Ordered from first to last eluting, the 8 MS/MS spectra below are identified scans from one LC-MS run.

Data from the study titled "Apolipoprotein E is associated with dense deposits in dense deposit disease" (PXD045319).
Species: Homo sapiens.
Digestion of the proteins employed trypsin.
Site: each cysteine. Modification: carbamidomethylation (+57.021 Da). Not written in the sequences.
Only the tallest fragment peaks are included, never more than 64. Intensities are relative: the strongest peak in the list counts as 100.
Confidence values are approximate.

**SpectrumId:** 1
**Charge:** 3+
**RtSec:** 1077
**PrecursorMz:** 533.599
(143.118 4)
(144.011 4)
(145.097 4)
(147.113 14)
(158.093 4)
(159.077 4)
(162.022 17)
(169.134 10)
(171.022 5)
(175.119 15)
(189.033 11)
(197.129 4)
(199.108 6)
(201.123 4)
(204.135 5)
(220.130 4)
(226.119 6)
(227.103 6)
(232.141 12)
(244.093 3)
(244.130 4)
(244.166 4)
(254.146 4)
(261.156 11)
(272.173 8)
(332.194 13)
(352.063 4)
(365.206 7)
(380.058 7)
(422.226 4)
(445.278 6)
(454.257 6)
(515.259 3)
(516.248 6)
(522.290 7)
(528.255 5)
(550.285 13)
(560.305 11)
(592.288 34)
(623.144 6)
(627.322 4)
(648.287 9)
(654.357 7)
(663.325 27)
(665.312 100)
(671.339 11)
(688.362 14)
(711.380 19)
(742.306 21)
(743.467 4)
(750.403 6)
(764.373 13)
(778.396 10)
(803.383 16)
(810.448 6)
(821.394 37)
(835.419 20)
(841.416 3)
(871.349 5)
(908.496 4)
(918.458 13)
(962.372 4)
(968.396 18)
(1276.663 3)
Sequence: RAHGQDLGTAGSCLR
Confidence in the match: 99%
Theoretical neutral mass: 1597.7743 Da | Order not shown by the fragments: R1-H3, G11-L14
Identified fragments: 175.119 y1, 592.288 y5, 663.325 y6, 764.373 y7, 821.394 y8, 365.206 b3, 422.226 b4, 550.285 b5, 665.312 b6, 778.396 b7, 835.419 b8, 158.093 y1-17, 803.383 y8-18, 516.248 y10-18^2+, 648.287 b6-17, 918.458 b9-18, 522.290 a5, 750.403 a7, 159.077 int(GT), 244.093 int(QD)

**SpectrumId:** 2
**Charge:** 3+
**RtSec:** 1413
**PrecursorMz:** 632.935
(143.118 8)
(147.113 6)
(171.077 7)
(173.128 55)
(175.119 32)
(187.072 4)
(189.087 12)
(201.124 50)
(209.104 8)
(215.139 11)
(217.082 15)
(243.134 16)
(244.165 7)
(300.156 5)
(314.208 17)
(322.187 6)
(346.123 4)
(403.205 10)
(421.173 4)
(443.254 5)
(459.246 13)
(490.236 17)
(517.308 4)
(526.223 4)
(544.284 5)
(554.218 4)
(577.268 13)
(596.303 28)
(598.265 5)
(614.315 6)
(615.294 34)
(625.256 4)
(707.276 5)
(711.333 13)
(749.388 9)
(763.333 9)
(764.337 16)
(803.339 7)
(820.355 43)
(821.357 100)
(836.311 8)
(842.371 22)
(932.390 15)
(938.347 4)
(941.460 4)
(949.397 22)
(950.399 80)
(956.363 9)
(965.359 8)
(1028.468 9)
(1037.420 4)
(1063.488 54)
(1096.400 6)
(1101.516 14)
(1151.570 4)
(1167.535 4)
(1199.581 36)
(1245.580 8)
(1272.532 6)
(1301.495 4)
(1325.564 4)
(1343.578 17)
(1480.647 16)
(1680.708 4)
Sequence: SEEAHAEDSVMDHHFR
Confidence in the match: 99%
Theoretical neutral mass: 1895.7857 Da | Organism: Homo sapiens | Order not shown by the fragments: S1-E2, E7-D8
Identified fragments: 175.119 y1, 322.187 y2, 459.246 y3, 596.303 y4, 711.333 y5, 842.371 y6, 1028.468 y8, 1272.532 y10, 1343.578 y11, 1480.647 y12, 1680.708 y14, 217.082 b2, 346.123 b3, 554.218 b5, 625.256 b6, 956.363 b9, 1301.495 b12, 1325.564 y11-18, 938.347 b9-18, 1037.420 b10-18, 189.087 a2, 526.223 a5
Looks chimeric with: SLLEGEGSSGGGGR [z=2] - 201.124 b2, 314.208 b3, 403.205 y5, 490.236 y6, 577.268 y7, 763.333 y9, 820.355 y10, 949.397 y11

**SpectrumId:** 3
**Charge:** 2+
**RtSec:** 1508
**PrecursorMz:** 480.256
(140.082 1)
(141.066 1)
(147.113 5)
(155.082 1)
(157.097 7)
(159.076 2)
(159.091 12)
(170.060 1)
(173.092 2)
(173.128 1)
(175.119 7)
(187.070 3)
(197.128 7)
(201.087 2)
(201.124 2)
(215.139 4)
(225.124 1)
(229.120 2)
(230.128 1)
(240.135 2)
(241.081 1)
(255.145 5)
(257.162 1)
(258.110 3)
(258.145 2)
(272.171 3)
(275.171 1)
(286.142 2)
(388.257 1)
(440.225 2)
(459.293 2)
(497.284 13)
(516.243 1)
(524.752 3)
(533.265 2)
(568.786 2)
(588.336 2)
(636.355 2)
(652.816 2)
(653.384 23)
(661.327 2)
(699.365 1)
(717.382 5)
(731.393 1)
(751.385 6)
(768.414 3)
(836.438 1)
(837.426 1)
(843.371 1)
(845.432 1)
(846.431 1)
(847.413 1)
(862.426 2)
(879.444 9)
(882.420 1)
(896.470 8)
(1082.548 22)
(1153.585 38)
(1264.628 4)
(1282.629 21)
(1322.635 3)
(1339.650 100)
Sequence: LEEEALQK
Confidence in the match: 90%
Theoretical neutral mass: 958.4971 Da | Organism: Homo sapiens | Order not shown by the fragments: none
Identified fragments: 147.113 y1, 275.171 y2, 388.257 y3, 459.293 y4, 588.336 y5, 717.382 y6, 846.431 y7, 257.162 y2-18, 258.145 y2-17, 699.365 y6-18, 225.124 b2-18, 215.139 a2
Looks chimeric with: VGEAWQDRPGAPR [z=3] - 157.097 b2, 175.119 y1, 272.171 y2, 286.142 b3, 497.284 y5, 653.384 y6, 768.414 y7, 896.470 y8, 1082.548 y9, 1153.585 y10, 1282.629 y11, 1339.650 y12

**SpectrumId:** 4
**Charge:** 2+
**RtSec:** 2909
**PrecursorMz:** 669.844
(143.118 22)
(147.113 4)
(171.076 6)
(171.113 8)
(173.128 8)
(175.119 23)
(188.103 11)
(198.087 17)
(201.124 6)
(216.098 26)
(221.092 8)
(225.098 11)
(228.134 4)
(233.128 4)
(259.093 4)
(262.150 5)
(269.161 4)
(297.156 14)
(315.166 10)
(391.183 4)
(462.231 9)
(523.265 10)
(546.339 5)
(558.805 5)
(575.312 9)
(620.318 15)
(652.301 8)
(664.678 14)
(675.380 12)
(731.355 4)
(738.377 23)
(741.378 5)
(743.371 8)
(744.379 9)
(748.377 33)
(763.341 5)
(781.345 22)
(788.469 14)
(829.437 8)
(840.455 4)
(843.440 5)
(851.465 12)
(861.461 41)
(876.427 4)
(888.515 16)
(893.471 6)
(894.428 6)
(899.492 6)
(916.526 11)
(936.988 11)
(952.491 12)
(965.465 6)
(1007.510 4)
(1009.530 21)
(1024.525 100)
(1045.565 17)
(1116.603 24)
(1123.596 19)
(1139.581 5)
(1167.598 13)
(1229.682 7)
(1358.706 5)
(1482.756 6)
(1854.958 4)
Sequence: NTVYLQMNSLR
Confidence in the match: 95%
Theoretical neutral mass: 1337.6762 Da | Organism: Homo sapiens | Order not shown by the fragments: N1-T2, M7-L10
Identified fragments: 175.119 y1, 620.318 y5, 748.377 y6, 861.461 y7, 1024.525 y8, 1123.596 y9, 216.098 b2, 315.166 b3, 731.355 y6-17, 198.087 b2-18, 297.156 b3-18, 188.103 a2, 173.128 int(TV-28), 201.124 int(TV)

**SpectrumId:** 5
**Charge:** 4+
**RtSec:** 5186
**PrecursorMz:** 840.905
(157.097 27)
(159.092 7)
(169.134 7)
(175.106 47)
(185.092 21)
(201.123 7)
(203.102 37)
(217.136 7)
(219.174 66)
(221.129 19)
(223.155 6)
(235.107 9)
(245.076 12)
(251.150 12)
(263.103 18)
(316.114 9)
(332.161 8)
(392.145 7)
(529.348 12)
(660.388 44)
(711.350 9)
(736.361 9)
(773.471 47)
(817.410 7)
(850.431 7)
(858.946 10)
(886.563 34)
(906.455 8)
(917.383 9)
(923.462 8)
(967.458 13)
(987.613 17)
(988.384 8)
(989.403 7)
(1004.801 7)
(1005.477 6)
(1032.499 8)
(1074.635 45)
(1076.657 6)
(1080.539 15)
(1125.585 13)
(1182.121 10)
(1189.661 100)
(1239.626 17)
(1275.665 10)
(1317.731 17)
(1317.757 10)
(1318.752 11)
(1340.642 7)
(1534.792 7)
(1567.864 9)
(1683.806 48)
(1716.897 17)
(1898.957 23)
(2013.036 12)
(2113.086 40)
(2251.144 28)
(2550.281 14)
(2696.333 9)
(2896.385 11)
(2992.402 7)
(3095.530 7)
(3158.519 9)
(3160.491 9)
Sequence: TTFDEAM[Oxidation]ADLHTLSEDSYKDSTLIMQLLR
Confidence in the match: 99%
Theoretical neutral mass: 3359.5901 Da | Organism: Homo sapiens | Order not shown by the fragments: F3-D4, E5-A6, T12-L13, E15-D16, S17-Y18, Q26-R29
Identified fragments: 529.348 y4, 660.388 y5, 773.471 y6, 886.563 y7, 987.613 y8, 1074.635 y9, 1189.661 y10, 1317.757 y11, 1567.864 y13, 906.455 y15^2+, 1898.957 y16, 2113.086 y18, 1125.585 y19^2+, 1182.121 y20^2+, 1239.626 y21^2+, 850.431 y22^3+, 2696.333 y23, 2896.385 y25, 3158.519 y27, 203.102 b2, 185.092 b2-18, 332.161 b3-18, 175.106 a2, 201.123 int(LS), 223.155 int(LH-28), 235.107 int(FD-28), 245.076 int(DE), 251.150 int(LH), 263.103 int(FD), 316.114 int(DEA), 392.145 int(FDE), 1318.752 y11 isotope

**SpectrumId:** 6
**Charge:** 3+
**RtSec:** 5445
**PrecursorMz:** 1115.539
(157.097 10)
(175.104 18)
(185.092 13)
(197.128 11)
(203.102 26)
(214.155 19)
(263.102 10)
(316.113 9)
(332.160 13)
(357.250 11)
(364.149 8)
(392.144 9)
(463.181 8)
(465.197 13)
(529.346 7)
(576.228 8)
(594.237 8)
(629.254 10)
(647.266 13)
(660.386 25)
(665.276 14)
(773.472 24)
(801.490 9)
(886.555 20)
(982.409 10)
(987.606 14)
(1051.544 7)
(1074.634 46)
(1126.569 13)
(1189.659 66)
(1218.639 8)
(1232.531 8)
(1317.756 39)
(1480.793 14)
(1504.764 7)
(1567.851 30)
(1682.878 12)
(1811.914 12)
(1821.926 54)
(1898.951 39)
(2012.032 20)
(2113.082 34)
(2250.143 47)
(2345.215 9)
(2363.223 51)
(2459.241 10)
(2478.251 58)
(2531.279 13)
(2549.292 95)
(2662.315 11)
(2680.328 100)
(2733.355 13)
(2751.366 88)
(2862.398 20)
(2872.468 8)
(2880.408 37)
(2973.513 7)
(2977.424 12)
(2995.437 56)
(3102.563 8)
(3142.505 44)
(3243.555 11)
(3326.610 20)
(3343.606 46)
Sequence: TTFDEAMADLHTLSEDSYKDSTLIMQLLR
Confidence in the match: 99%
Theoretical neutral mass: 3343.5952 Da | Organism: Homo sapiens | Order not shown by the fragments: S17-Y18, Q26-R29
Identified fragments: 529.346 y4, 660.386 y5, 773.472 y6, 886.555 y7, 987.606 y8, 1074.634 y9, 1189.659 y10, 1317.756 y11, 1567.851 y13, 1682.878 y14, 1811.914 y15, 1898.951 y16, 2012.032 y17, 2113.082 y18, 2250.143 y19, 2363.223 y20, 2478.251 y21, 2549.292 y22, 2680.328 y23, 2751.366 y24, 2880.408 y25, 2995.437 y26, 3142.505 y27, 3243.555 y28, 203.102 b2, 465.197 b4, 594.237 b5, 665.276 b6, 1232.531 b11, 2345.215 y20-18, 2531.279 y22-18, 2662.315 y23-18, 2733.355 y24-18, 2862.398 y25-18, 2977.424 y26-18, 185.092 b2-18, 332.160 b3-18, 576.228 b5-18, 647.266 b6-18, 263.102 int(FD), 316.113 int(DEA), 364.149 int(TFD), 392.144 int(FDE), 463.181 int(FDEA)
Looks chimeric with: QIETGPFLEAVSHLPPFFDCLGSPVFTPIK [z=3] - 357.250 y3, 801.490 y7, 1821.926 y16, 2872.468 y26, 2973.513 y27, 3102.563 y28

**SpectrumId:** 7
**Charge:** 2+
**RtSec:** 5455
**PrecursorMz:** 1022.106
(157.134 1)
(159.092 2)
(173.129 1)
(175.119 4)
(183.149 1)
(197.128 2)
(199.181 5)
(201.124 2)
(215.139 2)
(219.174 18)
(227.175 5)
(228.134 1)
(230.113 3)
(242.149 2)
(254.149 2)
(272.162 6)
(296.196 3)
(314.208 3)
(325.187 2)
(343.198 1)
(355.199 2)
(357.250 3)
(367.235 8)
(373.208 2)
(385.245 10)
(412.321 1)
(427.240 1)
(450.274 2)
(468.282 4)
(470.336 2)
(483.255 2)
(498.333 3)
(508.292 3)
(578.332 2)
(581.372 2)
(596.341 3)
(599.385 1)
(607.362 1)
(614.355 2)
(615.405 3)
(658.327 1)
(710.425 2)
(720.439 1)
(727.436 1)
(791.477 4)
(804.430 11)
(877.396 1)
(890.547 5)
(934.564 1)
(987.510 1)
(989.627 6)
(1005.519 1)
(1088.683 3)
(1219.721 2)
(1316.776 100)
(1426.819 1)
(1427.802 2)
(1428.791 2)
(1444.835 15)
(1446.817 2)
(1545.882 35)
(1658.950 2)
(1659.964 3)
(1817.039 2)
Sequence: ILSAITQPMVVVAIVGLYR
Confidence in the match: 99%
Theoretical neutral mass: 2042.1962 Da | Organism: Homo sapiens | Order not shown by the fragments: G16-Y18
Identified fragments: 175.119 y1, 508.292 y4, 607.362 y5, 720.439 y6, 791.477 y7, 890.547 y8, 1088.683 y10, 1219.721 y11, 1316.776 y12, 1444.835 y13, 1545.882 y14, 1658.950 y15, 1817.039 y17, 227.175 b2, 314.208 b3, 385.245 b4, 498.333 b5, 727.436 b7, 1427.802 y13-17, 296.196 b3-18, 367.235 b4-18, 581.372 b6-18, 199.181 a2, 357.250 a4, 470.336 a5, 173.129 int(LS-28), 197.128 int(IT-18), 201.124 int(LS), 215.139 int(IT), 230.113 int(TQ), 254.149 int(LSA-18), 272.162 int(LSA), 325.187 int(ITQ-18), 343.198 int(ITQ), 373.208 int(SAIT), 427.240 int(PMVV), 1659.964 y15 isotope

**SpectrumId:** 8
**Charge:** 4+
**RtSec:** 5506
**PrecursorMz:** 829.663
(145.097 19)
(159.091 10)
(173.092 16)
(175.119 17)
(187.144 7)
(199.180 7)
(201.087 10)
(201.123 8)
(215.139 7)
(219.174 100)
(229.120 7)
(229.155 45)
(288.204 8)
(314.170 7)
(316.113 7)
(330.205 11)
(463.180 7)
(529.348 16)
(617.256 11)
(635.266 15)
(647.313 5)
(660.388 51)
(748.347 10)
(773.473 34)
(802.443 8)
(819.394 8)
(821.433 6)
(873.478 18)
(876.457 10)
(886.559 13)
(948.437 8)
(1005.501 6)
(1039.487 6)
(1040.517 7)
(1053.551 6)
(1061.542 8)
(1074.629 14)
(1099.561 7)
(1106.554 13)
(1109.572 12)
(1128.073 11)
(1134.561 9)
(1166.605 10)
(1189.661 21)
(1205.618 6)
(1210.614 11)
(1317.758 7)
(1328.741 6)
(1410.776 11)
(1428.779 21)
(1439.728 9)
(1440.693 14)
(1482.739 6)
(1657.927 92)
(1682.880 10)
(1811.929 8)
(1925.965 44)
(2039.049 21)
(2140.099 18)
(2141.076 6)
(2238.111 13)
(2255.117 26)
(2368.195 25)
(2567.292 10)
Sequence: TAFDEAIAELDTLNEDSYKDSTLIMQLLR
Confidence in the match: 99%
Theoretical neutral mass: 3314.6228 Da | Organism: Homo sapiens | Order not shown by the fragments: T1-A2, F3-A6, D16-Y18, S21-T22, Q26-L27
Identified fragments: 175.119 y1, 288.204 y2, 529.348 y4, 660.388 y5, 773.473 y6, 886.559 y7, 1074.629 y9, 1189.661 y10, 1317.758 y11, 1682.880 y14, 1811.929 y15, 1925.965 y16, 2039.049 y17, 2140.099 y18, 2255.117 y19, 1128.073 y19^2+, 2368.195 y20, 173.092 b2, 635.266 b6, 748.347 b7, 819.394 b8, 948.437 b9, 1061.542 y18-18^2+, 2238.111 y19-17, 617.256 b6-18, 145.097 a2, 187.144 int(TL-28), 201.087 int(EA), 201.123 int(LD-28), 215.139 int(TL), 229.120 int(LD), 314.170 int(EAI), 316.113 int(DEA), 463.180 int(AFDE)
Looks chimeric with: LIQLAEGNLNTLVTEMNELLTR [z=3] - 876.457 y7, 1005.501 y8, 1106.554 y9, 1205.618 y10